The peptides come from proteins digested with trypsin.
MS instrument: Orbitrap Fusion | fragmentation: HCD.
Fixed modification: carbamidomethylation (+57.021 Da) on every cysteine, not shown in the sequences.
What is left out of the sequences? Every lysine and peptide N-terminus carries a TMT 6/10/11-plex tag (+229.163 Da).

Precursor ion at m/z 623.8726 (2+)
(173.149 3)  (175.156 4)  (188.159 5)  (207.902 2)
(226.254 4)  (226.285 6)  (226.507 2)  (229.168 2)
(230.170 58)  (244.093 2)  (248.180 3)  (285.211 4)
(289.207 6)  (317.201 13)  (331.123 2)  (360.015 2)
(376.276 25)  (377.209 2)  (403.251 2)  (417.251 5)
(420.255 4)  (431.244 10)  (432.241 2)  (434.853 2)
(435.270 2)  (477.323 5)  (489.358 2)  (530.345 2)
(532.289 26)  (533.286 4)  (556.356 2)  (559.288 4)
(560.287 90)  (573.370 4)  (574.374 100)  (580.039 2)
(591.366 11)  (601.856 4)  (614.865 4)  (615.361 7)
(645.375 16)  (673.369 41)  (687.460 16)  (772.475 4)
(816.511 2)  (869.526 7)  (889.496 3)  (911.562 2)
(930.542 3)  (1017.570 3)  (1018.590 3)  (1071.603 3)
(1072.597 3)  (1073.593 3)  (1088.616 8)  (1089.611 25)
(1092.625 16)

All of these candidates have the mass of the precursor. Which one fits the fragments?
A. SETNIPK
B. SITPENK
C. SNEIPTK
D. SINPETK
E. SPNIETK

SNEIPTK, choice C. Matched ions (b and y): 3 for A, 3 for B, 10 for C, 4 for D and 5 for E.

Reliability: 0.99
Fragment ions: 230.170 -> tag ion, 244.093 -> int. NE, 289.207 -> a1+, 317.201 -> b1+, 376.276 -> y1+, 403.251 -> a2+, 431.244 -> b2+, 477.323 -> y2+, 532.289 -> a3+, 560.287 -> b3+, 574.374 -> y3+, 614.865 -> p-H2O++, 615.361 -> p-NH3++, 645.375 -> a4+, 673.369 -> b4+, 687.460 -> y4+, 816.511 -> y5+, 930.542 -> y6+